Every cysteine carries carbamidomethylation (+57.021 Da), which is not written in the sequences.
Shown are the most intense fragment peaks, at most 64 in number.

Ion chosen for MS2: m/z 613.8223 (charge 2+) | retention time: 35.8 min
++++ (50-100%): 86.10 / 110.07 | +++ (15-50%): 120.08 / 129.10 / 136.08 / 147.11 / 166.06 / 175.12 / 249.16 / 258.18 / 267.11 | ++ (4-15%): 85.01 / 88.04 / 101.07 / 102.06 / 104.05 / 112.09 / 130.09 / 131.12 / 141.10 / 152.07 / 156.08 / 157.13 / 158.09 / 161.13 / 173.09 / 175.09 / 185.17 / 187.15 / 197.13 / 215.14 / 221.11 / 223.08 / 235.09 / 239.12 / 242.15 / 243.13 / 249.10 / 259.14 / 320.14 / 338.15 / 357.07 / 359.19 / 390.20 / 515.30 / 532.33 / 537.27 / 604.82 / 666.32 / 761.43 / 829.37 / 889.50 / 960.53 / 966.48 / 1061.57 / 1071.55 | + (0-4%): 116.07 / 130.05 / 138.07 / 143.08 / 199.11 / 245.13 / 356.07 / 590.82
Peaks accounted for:
y1 +R: 175.12
y4 +PFI: 532.33
y6 +TQ: 761.43
y7 +Q: 889.50
y8 +A: 960.53
y9 +T: 1061.57
b1 +(fo)-H: 166.06
b2 +T: 267.11
b3 +A: 338.15
y1-NH3: 158.09
y4-NH3: 515.30
b2-H2O: 249.10
b3-H2O: 320.14
a1: 138.07
a2: 239.12
precursor-H2O++: 604.82
internal TA: 173.09
internal PF: 245.13
L/I immonium: 86.10
Q immonium: 101.07
H immonium: 110.07
R-NH3 immonium: 112.09
F immonium: 120.08
Call: (fo)-HTAQTQPFIR (80%)
Precursor neutral mass: 1225.630 Da

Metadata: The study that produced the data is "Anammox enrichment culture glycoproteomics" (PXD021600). The study's record names Candidatus Kuenenia stuttgartensis and Candidatus Brocadia sapporoensis. Sample details: material: enrichment culture biomass. Protein digestion was performed with trypsin. Precursors were fragmented using HCD; instrument: Q Exactive.